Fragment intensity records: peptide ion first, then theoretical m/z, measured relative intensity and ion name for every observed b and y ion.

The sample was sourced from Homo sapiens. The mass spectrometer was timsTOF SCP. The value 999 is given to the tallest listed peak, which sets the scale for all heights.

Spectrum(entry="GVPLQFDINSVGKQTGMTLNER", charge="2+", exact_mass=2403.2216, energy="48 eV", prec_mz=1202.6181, peaks=[(254.150, 314, "b3"), (304.162, 685, "y2"), (367.234, 596, "b4"), (418.204, 274, "y3"), (495.293, 370, "b5"), (531.289, 459, "y4"), (632.336, 999, "y5"), (642.361, 362, "b6"), (757.388, 145, "b7"), (763.377, 346, "y6"), (820.398, 370, "y7"), (870.472, 362, "b8"), (921.446, 403, "y8"), (1420.721, 580, "y13")])

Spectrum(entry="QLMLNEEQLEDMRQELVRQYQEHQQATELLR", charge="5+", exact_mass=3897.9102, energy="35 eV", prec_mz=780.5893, peaks=[(242.150, 758, "b2"), (373.190, 241, "b3"), (401.287, 344, "y3"), (486.274, 299, "b4"), (530.330, 735, "y4"), (548.299, 494, "y9(2+)"), (631.377, 999, "y5"), (702.414, 769, "y6"), (729.360, 103, "b6"), (822.410, 712, "y13(2+)"), (830.473, 505, "y7"), (858.403, 344, "b7"), (900.461, 919, "y14(2+)"), (958.532, 103, "y8"), (1006.537, 700, "y16(2+)"), (1095.591, 655, "y9")])

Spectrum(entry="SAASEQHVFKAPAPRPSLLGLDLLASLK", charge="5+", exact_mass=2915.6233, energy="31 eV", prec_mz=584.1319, peaks=[(230.114, 579, "b3"), (260.197, 715, "y2"), (266.179, 999, "y5(2+)"), (347.229, 511, "y3"), (418.266, 261, "y4"), (446.188, 272, "b5"), (531.350, 590, "y5"), (543.272, 908, "b10(2+)"), (574.247, 624, "b6"), (578.791, 760, "b11(2+)"), (644.434, 511, "y6"), (711.306, 272, "b7"), (759.461, 454, "y7"), (796.990, 420, "y15(2+)"), (832.509, 443, "y16(2+)"), (881.035, 579, "y17(2+)"), (929.567, 818, "y9")])

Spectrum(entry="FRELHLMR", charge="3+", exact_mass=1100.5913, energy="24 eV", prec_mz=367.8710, peaks=[(278.655, 679, "y4(2+)"), (304.177, 395, "b2"), (306.159, 666, "y2"), (335.197, 524, "y5(2+)"), (342.185, 530, "b5(2+)"), (399.718, 284, "y6(2+)"), (419.243, 679, "y3"), (433.219, 999, "b3"), (477.769, 487, "y7(2+)"), (546.303, 469, "b4"), (556.302, 426, "y4"), (669.386, 327, "y5"), (683.362, 166, "b5"), (798.429, 358, "y6")])

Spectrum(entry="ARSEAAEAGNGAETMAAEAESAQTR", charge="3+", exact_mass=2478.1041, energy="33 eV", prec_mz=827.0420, peaks=[(276.167, 428, "y2"), (381.691, 811, "y7(2+)"), (393.691, 441, "b8(2+)"), (404.225, 363, "y3"), (444.220, 240, "b4"), (446.212, 532, "y8(2+)"), (475.262, 71, "y4"), (479.223, 383, "b10(2+)"), (481.731, 513, "y9(2+)"), (507.734, 422, "b11(2+)"), (515.257, 441, "b5"), (517.249, 467, "y10(2+)"), (543.252, 999, "b12(2+)"), (562.294, 318, "y5"), (586.294, 383, "b6"), (607.773, 467, "b13(2+)"), (658.297, 551, "b14(2+)"), (691.337, 876, "y6"), (715.337, 324, "b7"), (723.818, 337, "b15(2+)"), (759.336, 324, "b16(2+)"), (761.844, 357, "y15(2+)"), (762.374, 661, "y7"), (786.374, 169, "b8"), (794.855, 305, "b17(2+)"), (818.865, 460, "y16(2+)"), (843.396, 130, "b9"), (859.376, 350, "b18(2+)"), (891.417, 234, "y8"), (894.894, 610, "b19(2+)"), (957.438, 402, "b10"), (959.416, 266, "b20(2+)"), (962.454, 117, "y9"), (1014.460, 311, "b11"), (1033.491, 376, "y10"), (1085.497, 227, "b12"), (1315.587, 214, "b14")])

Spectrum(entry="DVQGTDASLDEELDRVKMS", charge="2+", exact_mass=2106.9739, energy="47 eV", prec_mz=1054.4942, peaks=[(343.161, 815, "b3"), (365.185, 845, "y3"), (400.183, 784, "b4"), (501.230, 907, "b5"), (616.257, 999, "b6"), (620.355, 707, "y5"), (687.294, 738, "b7"), (735.382, 661, "y6"), (848.466, 307, "y7"), (887.411, 661, "b9"), (977.508, 738, "y8"), (1106.551, 323, "y9"), (1221.578, 538, "y10")])

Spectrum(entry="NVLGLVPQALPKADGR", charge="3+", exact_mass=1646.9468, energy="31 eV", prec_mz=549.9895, peaks=[(214.119, 999, "b2"), (232.140, 120, "y2"), (322.180, 530, "y6(2+)"), (347.167, 415, "y3"), (384.224, 391, "b4"), (418.204, 307, "y4"), (478.270, 337, "y9(2+)"), (526.796, 734, "y10(2+)"), (576.330, 313, "y11(2+)"), (643.352, 572, "y6"), (661.383, 325, "y13(2+)"), (717.925, 247, "y14(2+)"), (756.436, 180, "y7"), (827.473, 337, "y8"), (955.532, 150, "y9"), (1052.585, 337, "y10"), (1151.653, 217, "y11")])